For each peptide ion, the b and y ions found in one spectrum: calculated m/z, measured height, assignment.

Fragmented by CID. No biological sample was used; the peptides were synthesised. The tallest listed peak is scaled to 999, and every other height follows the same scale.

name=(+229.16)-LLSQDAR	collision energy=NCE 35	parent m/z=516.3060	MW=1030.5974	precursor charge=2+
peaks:
175.119;50 "y1"
246.156;999 "y2"
343.254;40 "b1"
456.338;40 "b2"
543.370;10 "b3"
576.274;10 "y5"
689.358;30 "y6"
786.456;529 "b5"
857.493;10 "b6"
$$$$

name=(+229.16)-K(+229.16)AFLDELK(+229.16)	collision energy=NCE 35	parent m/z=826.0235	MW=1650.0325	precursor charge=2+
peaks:
376.276;220 "y1"
489.360;260 "y2"
517.326;90 "b5++"
581.847;60 "b6++"
587.428;300 "b1"
618.402;849 "y3"
638.389;40 "b7++"
658.465;120 "b2"
733.429;120 "y4"
805.534;120 "b3"
846.513;90 "y5"
918.618;100 "b4"
993.582;130 "y6"
1033.645;999 "b5"
1064.619;250 "y7"
1162.687;230 "b6"
1275.771;170 "b7"
$$$$

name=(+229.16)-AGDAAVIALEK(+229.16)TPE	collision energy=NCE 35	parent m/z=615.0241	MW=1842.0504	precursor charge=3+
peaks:
245.113;220 "y2"
301.207;10 "b1"
346.161;60 "y3"
473.256;250 "b3"
508.795;20 "y7++"
544.293;659 "b4"
565.337;90 "y8++"
685.908;40 "y11++"
703.419;70 "y4"
714.398;50 "b6"
749.456;440 "b11++"
799.980;999 "b12++"
827.482;30 "b7"
832.461;40 "y5"
898.520;40 "b8"
945.545;10 "y6"
$$$$

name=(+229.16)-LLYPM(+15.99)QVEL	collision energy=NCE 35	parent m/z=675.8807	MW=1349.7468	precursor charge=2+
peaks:
261.145;86 "y2"
343.254;71 "b1"
360.213;43 "y3"
456.338;185 "b2"
488.271;29 "y4"
619.402;999 "b3"
732.360;556 "y6"
863.490;86 "b5"
895.423;114 "y7"
991.548;143 "b6"
1008.507;29 "y8"
1090.617;457 "b7"
$$$$

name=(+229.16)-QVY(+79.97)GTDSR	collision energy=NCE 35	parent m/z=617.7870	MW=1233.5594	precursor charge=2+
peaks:
175.119;10 "y1"
262.151;659 "y2"
358.229;120 "b1"
377.178;30 "y3"
457.297;70 "b2"
478.226;20 "y4"
535.247;60 "y5"
700.327;50 "b3"
757.348;20 "b4"
778.277;40 "y6"
858.396;30 "b5"
877.345;90 "y7"
973.423;999 "b6"
1060.455;80 "b7"
$$$$

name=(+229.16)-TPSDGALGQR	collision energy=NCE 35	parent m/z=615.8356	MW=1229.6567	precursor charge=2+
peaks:
175.119;24 "y1"
272.664;307 "y5++"
303.178;134 "y2"
331.218;338 "b1"
360.199;24 "y3"
450.730;8 "y9++"
473.283;24 "y4"
515.303;31 "b3"
544.320;16 "y5"
601.342;999 "y6"
630.330;779 "b4"
687.351;39 "b5"
716.369;47 "y7"
758.388;157 "b6"
803.401;31 "y8"
871.472;142 "b7"
900.453;787 "y9"
928.494;55 "b8"
1056.552;118 "b9"
$$$$